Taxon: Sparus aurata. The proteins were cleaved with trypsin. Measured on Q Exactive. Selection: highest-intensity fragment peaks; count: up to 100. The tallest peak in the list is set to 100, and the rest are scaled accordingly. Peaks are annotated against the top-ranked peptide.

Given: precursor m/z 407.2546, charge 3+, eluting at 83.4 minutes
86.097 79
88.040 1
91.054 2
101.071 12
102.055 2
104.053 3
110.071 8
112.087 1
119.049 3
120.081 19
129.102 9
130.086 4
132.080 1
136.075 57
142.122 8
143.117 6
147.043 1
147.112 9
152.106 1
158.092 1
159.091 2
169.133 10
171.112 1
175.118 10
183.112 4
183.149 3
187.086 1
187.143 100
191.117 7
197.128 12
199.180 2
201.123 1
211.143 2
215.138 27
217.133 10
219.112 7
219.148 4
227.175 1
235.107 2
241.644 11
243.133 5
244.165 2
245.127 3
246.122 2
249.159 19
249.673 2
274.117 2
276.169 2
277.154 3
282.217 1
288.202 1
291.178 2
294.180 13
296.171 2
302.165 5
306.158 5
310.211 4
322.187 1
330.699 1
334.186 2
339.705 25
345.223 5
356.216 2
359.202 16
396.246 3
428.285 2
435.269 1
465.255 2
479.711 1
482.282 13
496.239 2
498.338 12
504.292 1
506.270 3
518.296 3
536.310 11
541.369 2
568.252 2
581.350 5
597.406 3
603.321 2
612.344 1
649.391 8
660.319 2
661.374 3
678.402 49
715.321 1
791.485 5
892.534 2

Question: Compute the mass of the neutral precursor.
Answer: 1218.742 Da, from (m/z − 1.00728) × 3.

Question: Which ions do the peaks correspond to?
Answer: Imm-L/I (86.097), Imm-H (110.071), Imm-R-NH3 (112.087), internal-GI-CO (143.117), y1-NH3 (158.092), internal-GI (171.112), y1 (175.118), internal-IP-CO (183.149), a2 (187.143), b2-H2O (197.128), internal-IL-CO (199.180), internal-IP (211.143), b2 (215.138), internal-IL (227.175), y4++ (241.644), y2 (288.202), y5++ (291.178), b3-H2O (310.211), internal-PVH (334.186), y6++ (339.705), y3 (345.223), y7++ (396.246), y4-NH3 (465.255), y4 (482.282), internal-PVHGI (504.292), y5 (581.350), y6-NH3 (661.374), y6 (678.402), y7 (791.485), y8 (892.534)

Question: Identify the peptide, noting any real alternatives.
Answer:
1. TILTIPVHGIR (confidence 0.99)

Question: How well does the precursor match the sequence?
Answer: The theoretical m/z is 407.2556, which gives an error of -2.4 ppm.

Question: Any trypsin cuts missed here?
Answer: It has none.

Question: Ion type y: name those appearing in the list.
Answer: y1, y2, y3, y4, y5, y6, y7 and y8.

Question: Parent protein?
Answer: Inositol-1-monophosphatase (IMPA1, A0A671WDT3), residues 181 to 191.